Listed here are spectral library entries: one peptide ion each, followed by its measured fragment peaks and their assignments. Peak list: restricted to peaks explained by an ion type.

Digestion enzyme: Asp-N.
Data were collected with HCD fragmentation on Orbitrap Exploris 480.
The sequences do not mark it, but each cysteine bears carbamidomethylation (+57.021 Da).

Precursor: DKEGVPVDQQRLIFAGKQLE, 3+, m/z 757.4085
148.061 167 y1
169.134 126 int. VP-CO
186.124 176 int. GK
187.072 80 int. EG
197.129 103 int. VP
226.119 401 b2-H2O
227.103 76 b2-NH3
244.129 324 b2
261.144 140 y2
286.140 156 int. EGV
355.162 204 b3-H2O
371.193 170 y3-H2O
373.172 374 b3
389.203 74 y3
414.236 116 int. KEGV
430.194 154 b4
501.268 318 a5
511.254 102 b5-H2O
517.299 74 y4
529.262 522 b5
574.321 86 y5
645.364 154 y6
773.424 91 y13 2+
792.429 122 y7
862.486 80 y15-H2O 2+
862.971 220 y15-NH3 2+
871.484 999 y15 2+
941.509 142 b17 2+
949.535 131 y17 2+
950.032 212 y17 2+ 13C
950.540 301 y17 2+ 13C2
1005.543 136 b18 2+
1014.052 220 y18 2+
Confidence: 99%

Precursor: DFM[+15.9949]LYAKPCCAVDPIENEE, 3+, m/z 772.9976
120.081 79 Imm-F
130.050 138 y1-H2O
136.076 82 Imm-Y
148.061 341 y1
235.108 349 a2
259.093 612 y2-H2O
263.103 201 b2
277.103 172 y2
326.172 113 int. DPI
340.187 247 int. PIE
346.141 83 b3-CH4SO
373.136 96 y3-H2O
374.120 92 y3-NH3
391.148 100 y3
392.129 104 b3-H2O
410.138 999 b3
454.230 138 int. PIEN
455.216 140 int. DPIE
489.158 148 int. PCCA
495.231 70 a4
523.224 394 b4
583.275 125 int. PIENE
588.229 217 int. PCCAV
686.289 213 b5
693.327 78 b6-CH4SO
703.255 460 int. PCCAVD
713.303 73 y6-NH3
730.333 87 y6
757.323 229 b6
1472.638 90 b12
1473.646 90 b12 13C
1587.663 263 b13
Confidence: 99%

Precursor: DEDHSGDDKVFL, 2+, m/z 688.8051
120.081 999 Imm-F
132.102 65 y1
217.082 145 a2
219.149 166 int. VF-CO
225.098 83 int. HS
244.130 57 int. DK
245.077 98 b2
247.144 156 int. VF
253.093 57 int. DH
279.171 789 y2
469.168 212 a4
491.180 141 b9-H2O 2+
497.163 273 b4
500.188 127 b9 2+
509.255 93 y9 2+
540.715 404 b10-H2O 2+
549.721 402 b10 2+
566.768 56 y10 2+
584.197 160 b5
623.258 202 b11 2+
641.221 50 b6
679.799 59 p-H2O 2+
756.244 301 b7
853.264 118 b8-H2O
871.271 642 b8
880.441 62 y8
981.356 118 b9-H2O
999.368 554 b9
1070.439 85 a10
1080.426 364 b10-H2O
1098.431 173 b10
Confidence: 99%

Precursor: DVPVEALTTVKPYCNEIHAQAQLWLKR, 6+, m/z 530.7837
136.076 60 Imm-Y
159.092 167 Imm-W
175.120 113 y1
187.108 999 a2
215.103 160 b2
326.172 161 int. PVE
397.209 255 int. PVEA
416.300 158 y3
417.578 70 y10 3+
510.291 51 int. PVEAL
602.378 277 y4
625.860 113 b12 2+
676.352 258 y16 3+
715.462 157 y5
719.050 94 y17 3+
719.382 150 y17 3+ 13C
819.432 61 y20 3+
843.519 58 y6
914.558 103 y7
965.493 50 b17 2+
965.994 99 b17 2+ 13C
1014.016 193 y16 2+
1042.621 98 y8
1113.666 65 y9
1114.666 74 y9 13C
1250.700 59 b12
Confidence: 99%

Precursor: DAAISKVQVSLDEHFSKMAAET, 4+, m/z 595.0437
120.066 116 y1
120.081 67 Imm-F
143.082 42 int. AA
157.134 231 int. AI-CO
159.077 999 a2
173.128 41 int. IS-CO
185.129 78 int. AI
187.072 728 b2
200.140 53 int. VQ-CO
201.087 64 int. AE
201.124 53 int. IS
216.134 250 int. SK
228.135 125 int. VQ
231.098 112 y2-H2O
258.109 192 b3
297.191 58 int. SKV-H2O
315.203 54 int. SKV
502.233 39 y9-H2O 2+
511.249 39 y9 2+
575.764 43 y10 2+
576.267 52 y10 2+ 13C
619.327 41 b17 3+
669.671 55 y18 3+
737.358 55 y7
782.868 49 y14 2+
838.390 66 y15-NH3 2+
846.902 55 y15 2+
884.419 44 y8
896.436 130 y16 2+
1021.487 40 y9
Confidence: 90%

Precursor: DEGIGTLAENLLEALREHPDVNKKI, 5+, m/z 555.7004
143.118 918 int. GI-CO
171.113 239 int. GI
173.092 432 int. AE-CO
200.139 419 int. NL-CO
201.087 357 int. AE
217.082 982 a2
226.082 176 int. EN-H2O
228.135 284 int. NL
243.146 142 int. NK
244.093 253 int. EN
245.077 691 b2
260.197 448 y2
302.098 575 b3
315.130 326 int. AEN
357.177 164 int. ENL
387.188 190 a4
407.246 574 y7 2+
415.183 214 b4
426.199 162 int. PDVN
516.954 249 y13 3+
573.252 352 b6
592.348 173 y15 3+
592.677 293 y15 3+ 13C
630.358 475 y16 3+
668.327 200 b7-H2O
673.374 445 y17 3+
682.390 166 int. PDVNKK
686.337 150 b7
697.053 448 y18 3+
710.407 305 y12 2+
765.924 393 y13-H2O 2+
774.928 823 y13 2+
813.483 441 y7
822.465 167 y14-H2O 2+
822.967 211 y14-H2O 2+ 13C
831.471 999 y14 2+
888.013 200 y15 2+
888.512 254 y15 2+ 13C
945.034 332 y16 2+
1009.551 149 y17 2+
1045.075 188 y18 2+
1045.577 267 y18 2+ 13C
Confidence: 99%